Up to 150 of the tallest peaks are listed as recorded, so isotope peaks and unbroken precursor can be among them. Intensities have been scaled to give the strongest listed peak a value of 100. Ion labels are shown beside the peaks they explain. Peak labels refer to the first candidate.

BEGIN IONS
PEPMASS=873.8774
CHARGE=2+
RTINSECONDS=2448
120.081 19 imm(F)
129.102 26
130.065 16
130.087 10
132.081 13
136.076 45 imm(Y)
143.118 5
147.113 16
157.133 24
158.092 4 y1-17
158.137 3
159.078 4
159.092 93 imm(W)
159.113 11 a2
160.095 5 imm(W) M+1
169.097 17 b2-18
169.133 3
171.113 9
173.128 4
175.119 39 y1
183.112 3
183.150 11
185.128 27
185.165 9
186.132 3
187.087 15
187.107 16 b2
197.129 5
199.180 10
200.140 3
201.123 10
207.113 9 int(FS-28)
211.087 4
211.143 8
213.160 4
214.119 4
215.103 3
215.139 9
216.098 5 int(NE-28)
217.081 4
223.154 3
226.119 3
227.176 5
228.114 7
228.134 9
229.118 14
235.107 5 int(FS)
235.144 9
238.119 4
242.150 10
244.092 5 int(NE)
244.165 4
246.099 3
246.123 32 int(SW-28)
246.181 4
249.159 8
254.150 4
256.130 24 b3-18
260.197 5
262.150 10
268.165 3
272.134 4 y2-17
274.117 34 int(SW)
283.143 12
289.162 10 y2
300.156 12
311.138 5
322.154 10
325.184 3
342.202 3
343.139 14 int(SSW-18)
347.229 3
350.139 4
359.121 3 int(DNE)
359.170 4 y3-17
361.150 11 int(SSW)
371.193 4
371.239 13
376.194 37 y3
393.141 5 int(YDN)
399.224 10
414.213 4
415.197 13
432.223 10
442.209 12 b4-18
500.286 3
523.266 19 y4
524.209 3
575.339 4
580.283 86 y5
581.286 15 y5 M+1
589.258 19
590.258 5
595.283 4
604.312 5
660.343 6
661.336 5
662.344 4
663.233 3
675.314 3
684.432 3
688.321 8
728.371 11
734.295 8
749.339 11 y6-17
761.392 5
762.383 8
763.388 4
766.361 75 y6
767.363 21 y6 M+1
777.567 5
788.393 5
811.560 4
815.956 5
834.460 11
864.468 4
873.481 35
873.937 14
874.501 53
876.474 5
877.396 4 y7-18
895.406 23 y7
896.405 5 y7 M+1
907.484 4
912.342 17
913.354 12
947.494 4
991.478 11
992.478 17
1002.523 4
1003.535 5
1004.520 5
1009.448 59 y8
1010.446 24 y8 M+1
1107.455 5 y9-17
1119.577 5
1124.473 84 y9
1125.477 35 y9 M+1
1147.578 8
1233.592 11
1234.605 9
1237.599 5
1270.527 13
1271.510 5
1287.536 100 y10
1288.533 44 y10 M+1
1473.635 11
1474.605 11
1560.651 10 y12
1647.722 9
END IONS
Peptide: VSSWYDNEWGFSNR
Confidence: 99%
Modifications: none
Calculated monoisotopic mass: 1745.7434 Da
Bond coverage: 11 of 13
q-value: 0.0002
Precursor neutral mass: 1745.740 Da
Residues whose order the peaks leave open: V1-S2, S3-W4
Likely interfering peptide: YFTDAGVGFVVPDDSR [z=2] - y2 262.150, b2 311.138, y5 589.258, y6 688.321, y9 991.478, y11 1147.578

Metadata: Proteolytic enzyme: trypsin. Recorded on Q Exactive.